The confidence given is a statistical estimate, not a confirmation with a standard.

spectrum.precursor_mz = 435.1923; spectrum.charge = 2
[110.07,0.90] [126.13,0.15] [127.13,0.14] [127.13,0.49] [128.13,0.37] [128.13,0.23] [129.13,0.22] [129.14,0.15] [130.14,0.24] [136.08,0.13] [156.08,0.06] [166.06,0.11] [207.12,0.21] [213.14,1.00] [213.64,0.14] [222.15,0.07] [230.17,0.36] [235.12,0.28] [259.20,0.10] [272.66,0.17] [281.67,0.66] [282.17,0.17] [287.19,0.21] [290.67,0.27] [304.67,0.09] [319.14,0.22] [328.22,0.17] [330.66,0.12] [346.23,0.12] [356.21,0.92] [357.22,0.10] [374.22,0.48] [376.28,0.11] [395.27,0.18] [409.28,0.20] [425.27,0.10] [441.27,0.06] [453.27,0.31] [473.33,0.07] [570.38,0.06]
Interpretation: QTGSAPT[+79.9663]K (0.75) or QTGS[+79.9663]APTK (0.20)
Measured neutral mass: 868.370 Da
Peak annotations (first sequence):
328.22	y2
425.27	y3
230.17	b2
287.19	b3
374.22	b4
130.14	y1-NH3
213.14	b2-NH3
356.21	b4-H2O
259.20	a3

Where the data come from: The sample analysed here came from Mus musculus. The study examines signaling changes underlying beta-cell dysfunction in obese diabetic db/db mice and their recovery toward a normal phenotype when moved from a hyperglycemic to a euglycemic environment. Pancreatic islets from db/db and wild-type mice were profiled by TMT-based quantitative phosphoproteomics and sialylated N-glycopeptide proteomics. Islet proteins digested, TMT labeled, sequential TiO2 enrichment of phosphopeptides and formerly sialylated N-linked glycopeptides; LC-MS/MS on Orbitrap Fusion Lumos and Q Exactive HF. Experimental condition: strain: C57BL/6J; material: pancreatic islets. Low-resolution MS/MS; allow 0.5 m/z on fragment masses.